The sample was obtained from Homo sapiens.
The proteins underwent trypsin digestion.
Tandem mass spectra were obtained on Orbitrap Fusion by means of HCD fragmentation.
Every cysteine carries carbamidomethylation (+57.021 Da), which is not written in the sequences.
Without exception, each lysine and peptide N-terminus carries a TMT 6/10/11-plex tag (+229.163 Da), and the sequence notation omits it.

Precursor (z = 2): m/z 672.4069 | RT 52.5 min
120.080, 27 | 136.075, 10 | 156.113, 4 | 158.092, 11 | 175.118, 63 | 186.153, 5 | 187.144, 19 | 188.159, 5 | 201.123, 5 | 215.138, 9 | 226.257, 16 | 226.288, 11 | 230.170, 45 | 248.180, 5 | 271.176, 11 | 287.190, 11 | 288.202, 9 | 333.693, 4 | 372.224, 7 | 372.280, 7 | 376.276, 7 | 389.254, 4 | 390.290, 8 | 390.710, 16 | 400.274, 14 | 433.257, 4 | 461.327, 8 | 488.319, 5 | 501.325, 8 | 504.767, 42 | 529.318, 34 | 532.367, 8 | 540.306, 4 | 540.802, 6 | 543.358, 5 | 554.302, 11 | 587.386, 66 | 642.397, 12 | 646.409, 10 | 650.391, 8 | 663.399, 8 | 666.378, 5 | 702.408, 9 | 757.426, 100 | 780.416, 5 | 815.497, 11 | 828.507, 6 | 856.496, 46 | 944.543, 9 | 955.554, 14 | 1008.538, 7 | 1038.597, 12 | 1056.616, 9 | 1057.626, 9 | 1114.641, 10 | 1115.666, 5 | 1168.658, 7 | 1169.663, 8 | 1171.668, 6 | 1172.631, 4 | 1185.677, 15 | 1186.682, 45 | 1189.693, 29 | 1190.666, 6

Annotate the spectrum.
158.092 (y1-NH3) | 175.118 (y1) | 187.144 (int TI-CO) | 201.123 (int VT) | 215.138 (int TI) | 230.170 (whole tag) | 271.176 (y2-NH3) | 287.190 (b1) | 288.202 (y2) | 372.224 (y3-NH3) | 372.280 (a2) | 389.254 (y3) | 400.274 (b2) | 488.319 (y4) | 501.325 (a3) | 529.318 (b3) | 587.386 (y5) | 642.397 (b4) | 663.399 (parent-H2O(2+)) | 702.408 (y6) | 757.426 (b5) | 815.497 (y7) | 828.507 (a6) | 856.496 (b6) | 944.543 (y8) | 955.554 (b7) | 1038.597 (b8-H2O) | 1056.616 (b8) | 1057.626 (y9)

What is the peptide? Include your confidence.
GLELDVVTIR (very high)

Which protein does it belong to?
Centromere protein F (CENPF, P49454), residues 2382 to 2391.

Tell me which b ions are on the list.
b1, b2, b3, b4, b5, b6, b7 and b8.

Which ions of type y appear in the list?
y1, y2, y3, y4, y5, y6, y7, y8 and y9.

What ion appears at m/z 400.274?
For m/z 400.274, the assignment is b2: the first 2 residues (GL), charge 1+.